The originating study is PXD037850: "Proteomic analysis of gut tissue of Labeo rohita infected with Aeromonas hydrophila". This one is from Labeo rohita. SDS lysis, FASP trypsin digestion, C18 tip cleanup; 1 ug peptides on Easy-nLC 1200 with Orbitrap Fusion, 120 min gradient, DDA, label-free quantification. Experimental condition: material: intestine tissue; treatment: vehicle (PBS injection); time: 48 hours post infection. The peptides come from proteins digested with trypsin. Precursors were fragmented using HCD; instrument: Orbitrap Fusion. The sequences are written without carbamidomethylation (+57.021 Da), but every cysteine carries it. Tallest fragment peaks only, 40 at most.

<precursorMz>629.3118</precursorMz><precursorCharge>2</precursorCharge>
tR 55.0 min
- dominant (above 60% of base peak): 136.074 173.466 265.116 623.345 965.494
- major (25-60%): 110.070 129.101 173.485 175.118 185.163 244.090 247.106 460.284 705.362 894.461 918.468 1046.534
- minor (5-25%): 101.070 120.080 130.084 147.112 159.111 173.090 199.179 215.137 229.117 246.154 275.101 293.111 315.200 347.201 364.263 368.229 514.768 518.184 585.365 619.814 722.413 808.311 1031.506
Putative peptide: EYAGDVYLTAR
Conf.: confident, 99%
Calculated mass: 1256.6037 Da
Precursor mass error: +4.2 ppm
Intensity explained: 47%
Fragment ions: 136.074 [imm(Y)] | 173.090 [int. TA] | 175.118 [y1+] | 215.137 [int. LT] | 244.090 [int. AGD] | 246.154 [y2+] | 265.116 [a2+] | 275.101 [b2-H2O+] | 293.111 [b2+] | 347.201 [y3+] | 460.284 [y4+] | 518.184 [b5-H2O+] | 623.345 [y5+] | 722.413 [y6+] | 894.461 [y8+] | 965.494 [y9+]